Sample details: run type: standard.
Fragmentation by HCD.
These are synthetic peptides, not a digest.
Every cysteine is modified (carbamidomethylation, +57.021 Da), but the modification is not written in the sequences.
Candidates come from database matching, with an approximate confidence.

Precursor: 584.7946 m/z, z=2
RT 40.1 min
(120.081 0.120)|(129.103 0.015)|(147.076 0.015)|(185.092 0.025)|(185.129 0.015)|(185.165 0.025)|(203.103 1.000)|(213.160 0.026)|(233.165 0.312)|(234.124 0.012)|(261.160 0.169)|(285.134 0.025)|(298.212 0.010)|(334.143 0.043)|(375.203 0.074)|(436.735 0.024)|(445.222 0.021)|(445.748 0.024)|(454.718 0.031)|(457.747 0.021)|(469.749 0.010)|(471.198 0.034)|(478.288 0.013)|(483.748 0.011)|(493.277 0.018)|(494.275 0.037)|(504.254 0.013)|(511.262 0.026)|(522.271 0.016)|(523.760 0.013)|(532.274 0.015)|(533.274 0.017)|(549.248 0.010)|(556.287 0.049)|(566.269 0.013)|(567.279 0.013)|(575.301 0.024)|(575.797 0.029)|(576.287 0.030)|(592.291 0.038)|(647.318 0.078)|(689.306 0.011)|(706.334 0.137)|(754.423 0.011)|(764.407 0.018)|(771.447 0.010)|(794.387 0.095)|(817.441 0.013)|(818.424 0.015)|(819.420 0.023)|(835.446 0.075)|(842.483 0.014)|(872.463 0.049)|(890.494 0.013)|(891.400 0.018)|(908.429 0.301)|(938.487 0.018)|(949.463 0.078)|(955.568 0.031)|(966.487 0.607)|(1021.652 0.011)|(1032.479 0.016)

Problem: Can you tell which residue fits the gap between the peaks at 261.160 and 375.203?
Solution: The observed gap, 114.043, agrees with the residue mass of asparagine (N), 114.043.

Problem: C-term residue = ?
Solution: Serine (S).

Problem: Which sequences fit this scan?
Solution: FLNFNKAMPS
ID confidence: 99%

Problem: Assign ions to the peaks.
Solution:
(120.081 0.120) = F immonium|(129.103 0.015) = ?|(147.076 0.015) = ?|(185.092 0.025) = y2-H2O|(185.129 0.015) = ?|(185.165 0.025) = ?|(203.103 1.000) = y2|(213.160 0.026) = ?|(233.165 0.312) = a2|(234.124 0.012) = ?|(261.160 0.169) = b2|(285.134 0.025) = ?|(298.212 0.010) = ?|(334.143 0.043) = y3|(375.203 0.074) = b3|(436.735 0.024) = ?|(445.222 0.021) = int NKAM|(445.748 0.024) = ?|(454.718 0.031) = y8++|(457.747 0.021) = ?|(469.749 0.010) = ?|(471.198 0.034) = ?|(478.288 0.013) = ?|(483.748 0.011) = b8++|(493.277 0.018) = ?|(494.275 0.037) = a4|(504.254 0.013) = int NFNK|(511.262 0.026) = y9++|(522.271 0.016) = b4|(523.760 0.013) = b9-NH3++|(532.274 0.015) = b9++|(533.274 0.017) = y5|(549.248 0.010) = ?|(556.287 0.049) = ?|(566.269 0.013) = ?|(567.279 0.013) = ?|(575.301 0.024) = ?|(575.797 0.029) = ?|(576.287 0.030) = p-NH3++|(592.291 0.038) = ?|(647.318 0.078) = y6|(689.306 0.011) = ?|(706.334 0.137) = ?|(754.423 0.011) = ?|(764.407 0.018) = b6|(771.447 0.010) = ?|(794.387 0.095) = y7|(817.441 0.013) = b7-H2O|(818.424 0.015) = b7-NH3|(819.420 0.023) = ?|(835.446 0.075) = b7|(842.483 0.014) = ?|(872.463 0.049) = ?|(890.494 0.013) = ?|(891.400 0.018) = y8-NH3|(908.429 0.301) = y8|(938.487 0.018) = a8|(949.463 0.078) = b8-NH3|(955.568 0.031) = ?|(966.487 0.607) = b8|(1021.652 0.011) = ?|(1032.479 0.016) = ?

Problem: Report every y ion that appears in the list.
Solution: y2, y3, y5, y6, y7, y8 and y9.

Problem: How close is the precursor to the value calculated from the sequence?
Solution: The m/z should be 584.7946 in theory, so the error is 0.0 ppm.